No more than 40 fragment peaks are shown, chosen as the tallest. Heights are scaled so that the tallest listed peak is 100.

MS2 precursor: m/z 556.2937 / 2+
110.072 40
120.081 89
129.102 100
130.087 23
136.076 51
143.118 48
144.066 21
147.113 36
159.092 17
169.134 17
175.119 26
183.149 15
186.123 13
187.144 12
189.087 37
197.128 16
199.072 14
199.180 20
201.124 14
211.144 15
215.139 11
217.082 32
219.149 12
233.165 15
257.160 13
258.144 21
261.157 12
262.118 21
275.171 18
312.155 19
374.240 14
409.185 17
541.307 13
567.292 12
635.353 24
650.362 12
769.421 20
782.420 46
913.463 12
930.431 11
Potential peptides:
* DTIFNFVQK - 0.99
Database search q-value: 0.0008 | Protein match: Isovaleryl-CoA dehydrogenase, mitochondrial (GEV33_014072, A0A8J6L6V3) | Position in protein: 45-53 | Measured neutral mass: 1110.573 Da | Order not fixed by the main ion series: D1-T2
Peak labels:
110.072 40 n/a
120.081 89 F immonium
129.102 100 y1-H2O
130.087 23 y1-NH3
136.076 51 n/a
143.118 48 n/a
144.066 21 n/a
147.113 36 y1
159.092 17 n/a
169.134 17 n/a
175.119 26 n/a
183.149 15 n/a
186.123 13 n/a
187.144 12 n/a
189.087 37 a2
197.128 16 n/a
199.072 14 b2-H2O
199.180 20 n/a
201.124 14 n/a
211.144 15 n/a
215.139 11 n/a
217.082 32 b2
219.149 12 n/a
233.165 15 n/a
257.160 13 y2-H2O
258.144 21 y2-NH3
261.157 12 y4++
262.118 21 n/a
275.171 18 y2
312.155 19 b3-H2O
374.240 14 y3
409.185 17 internal FNF
541.307 13 n/a
567.292 12 n/a
635.353 24 y5
650.362 12 n/a
769.421 20 n/a
782.420 46 y6
913.463 12 n/a
930.431 11 n/a

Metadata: Source species: Tenebrio molitor. Sample conditions: material: ovary; time: 1 days post-eclosion. For digestion, trypsin was used. The mass spectrometer used was Q Exactive HF, with HCD as the fragmentation method.